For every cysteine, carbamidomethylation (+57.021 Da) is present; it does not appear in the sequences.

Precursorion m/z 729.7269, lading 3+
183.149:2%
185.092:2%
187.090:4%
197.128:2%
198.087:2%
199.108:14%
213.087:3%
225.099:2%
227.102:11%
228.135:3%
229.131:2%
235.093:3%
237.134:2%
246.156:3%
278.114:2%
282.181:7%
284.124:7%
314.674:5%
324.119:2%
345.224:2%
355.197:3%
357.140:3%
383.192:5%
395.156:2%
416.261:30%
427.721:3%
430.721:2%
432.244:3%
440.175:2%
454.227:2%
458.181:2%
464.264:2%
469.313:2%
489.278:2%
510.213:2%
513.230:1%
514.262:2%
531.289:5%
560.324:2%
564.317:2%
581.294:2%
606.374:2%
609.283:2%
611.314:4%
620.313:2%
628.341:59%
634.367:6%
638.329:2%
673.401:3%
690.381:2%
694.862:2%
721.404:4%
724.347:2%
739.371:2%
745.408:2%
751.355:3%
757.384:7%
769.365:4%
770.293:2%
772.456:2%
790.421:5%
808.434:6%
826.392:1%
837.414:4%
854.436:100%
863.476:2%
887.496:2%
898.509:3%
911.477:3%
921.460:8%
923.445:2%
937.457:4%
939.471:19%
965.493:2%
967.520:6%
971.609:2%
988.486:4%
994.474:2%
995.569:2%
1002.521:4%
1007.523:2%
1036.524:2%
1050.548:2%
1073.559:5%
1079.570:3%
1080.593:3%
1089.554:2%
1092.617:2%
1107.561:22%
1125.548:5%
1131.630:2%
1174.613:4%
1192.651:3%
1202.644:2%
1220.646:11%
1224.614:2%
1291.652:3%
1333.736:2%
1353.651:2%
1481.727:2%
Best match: GIGGLVHSSMPALLPEPDAVAR
Probability: 99%
Competing matches: none
PTMs: none
Monoisotopic mass: 2186.1518 Da
Share of listed intensity explained: 74%
Cleavages seen: 15 of 21
Observed mass: 2186.159 Da
Order not shown by the fragments: G1-G3, G4-H7, A21-R22
Fragment matches: [(246.156, "y2 +AR"), (345.224, "y3 +V"), (416.261, "y4 +A"), (531.289, "y5 +D"), (628.341, "y6 +P"), (314.674, "y6++"), (757.384, "y7 +E"), (854.436, "y8 +P"), (427.721, "y8++"), (967.520, "y9 +L"), (228.135, "b3 +GIG"), (634.367, "b7"), (721.404, "b8 +S"), (808.434, "b9 +S"), (939.471, "b10 +M"), (1036.524, "b11 +P"), (1107.561, "b12 +A"), (1220.646, "b13 +L"), (1333.736, "b14 +L"), (229.131, "y2-NH3"), (514.262, "y5-NH3"), (611.314, "y6-NH3"), (739.371, "y7-H2O"), (837.414, "y8-NH3"), (790.421, "b9-H2O"), (921.460, "b10-H2O"), (1089.554, "b12-H2O"), (1202.644, "b13-H2O"), (606.374, "a7"), (911.477, "a10"), (1079.570, "a12"), (1192.651, "a13"), (185.092, "PD-CO internal"), (199.108, "PE-CO internal"), (213.087, "PD internal"), (225.099, "HS internal"), (227.102, "PE internal"), (237.134, "VH internal"), (282.181, "PAL internal"), (284.124, "PDA internal"), (383.192, "PDAV internal"), (454.227, "PDAVA internal")]

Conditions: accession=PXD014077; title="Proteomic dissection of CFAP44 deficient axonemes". Organism(s): Leishmania mexicana MHOM/GT/2001/U1103. Enzyme used for proteolysis: trypsin. Mass spectrometer: Q Exactive. Fragmentation method: HCD.